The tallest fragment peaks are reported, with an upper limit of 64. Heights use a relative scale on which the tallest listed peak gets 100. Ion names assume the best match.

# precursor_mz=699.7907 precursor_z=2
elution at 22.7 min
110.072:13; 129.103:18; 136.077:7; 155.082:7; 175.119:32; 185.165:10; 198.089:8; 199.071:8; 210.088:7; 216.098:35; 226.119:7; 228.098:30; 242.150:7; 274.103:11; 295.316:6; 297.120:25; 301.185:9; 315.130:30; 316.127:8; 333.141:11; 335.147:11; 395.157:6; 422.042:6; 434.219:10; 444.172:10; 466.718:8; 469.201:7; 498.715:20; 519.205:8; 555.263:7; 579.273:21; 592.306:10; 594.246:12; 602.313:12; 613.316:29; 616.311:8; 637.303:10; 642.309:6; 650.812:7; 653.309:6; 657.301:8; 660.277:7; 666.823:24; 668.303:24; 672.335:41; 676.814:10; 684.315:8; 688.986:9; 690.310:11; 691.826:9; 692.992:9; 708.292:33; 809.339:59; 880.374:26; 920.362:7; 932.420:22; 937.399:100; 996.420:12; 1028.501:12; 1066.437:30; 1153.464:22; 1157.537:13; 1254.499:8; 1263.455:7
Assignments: 175.119 = y1, 198.089 = int. TN-H2O, 216.098 = int. TN, 228.098 = b2-H2O, 274.103 = int. SEG, 315.130 = b3-H2O, 333.141 = b3, 335.147 = y2, 434.219 = y3, 444.172 = b4-H2O, 469.201 = y8++, 519.205 = b5, 594.246 = y4, 708.292 = y5, 809.339 = y6, 880.374 = y7, 920.362 = y8-NH3, 937.399 = y8, 1066.437 = y9, 1153.464 = y10, 1254.499 = y11
Match: [Carbamyl]-TTSEGATNC[Carbamidomethyl]VC[Carbamidomethyl]R [0.99]
Mods: carbamylation on the N-terminus, carbamidomethylation on C9 and carbamidomethylation on C11 | Monoisotopic mass: 1397.5664 Da | Error: +0.3 ppm | Intensity explained: 49% | Cleavages seen: 11 of 11 | Protein match: Ephrin type-B receptor 2 (EPHB2, P29323) | Organism: Homo sapiens | Observed mass: 1397.567 Da | Order not shown by the fragments: none

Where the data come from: Sample organism: Homo sapiens. The sample: strain: U2OS; treatment: untreated; time: 0 h; extract: His10-SUMO-2 conjugate purification (denaturing). The protein sample was treated with trypsin for digestion. The experiment used HCD for fragmentation.